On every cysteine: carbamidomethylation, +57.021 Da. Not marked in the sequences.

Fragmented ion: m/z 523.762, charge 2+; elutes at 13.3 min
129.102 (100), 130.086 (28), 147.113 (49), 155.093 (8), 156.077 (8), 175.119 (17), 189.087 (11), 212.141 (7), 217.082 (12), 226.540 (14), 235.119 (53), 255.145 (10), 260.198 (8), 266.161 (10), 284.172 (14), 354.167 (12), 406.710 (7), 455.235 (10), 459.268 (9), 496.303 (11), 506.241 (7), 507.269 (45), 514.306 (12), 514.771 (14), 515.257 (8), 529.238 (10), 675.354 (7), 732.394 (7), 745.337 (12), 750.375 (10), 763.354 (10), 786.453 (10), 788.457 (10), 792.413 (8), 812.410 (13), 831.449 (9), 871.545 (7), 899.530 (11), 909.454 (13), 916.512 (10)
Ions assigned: 147.113 -> y1 +K, 284.172 -> y2 +H, 675.354 -> y5 +DYI, 812.410 -> y6 +H, 406.710 -> y6^2, 909.454 -> y7 +P, 455.235 -> y7^2, 235.119 -> b2 +HP, 763.354 -> b6, 129.102 -> y1-H2O, 130.086 -> y1-NH3, 266.161 -> y2-H2O, 354.167 -> b3-H2O, 745.337 -> b6-H2O, 515.257 -> prec-NH3^2, 529.238 -> internal-HDYI
Interpretation: HPHDYIHK
Assignment confidence: 99%
Runners-up: none in contention
Modifications: none; Protein match: Cation diffusion facilitator family transporter (Ferpe_0482, H9UAS7); Species: Fervidobacterium pennivorans; Observed mass: 1045.509 Da; Order not shown by the fragments: D4-I6

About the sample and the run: The sample was taken from Fervidobacterium pennivorans DSM 9078. Sample conditions: strain: DSM 9078; genome: CP003260. The peptides come from proteins digested with trypsin. Instrument of acquisition: Orbitrap Exploris 480.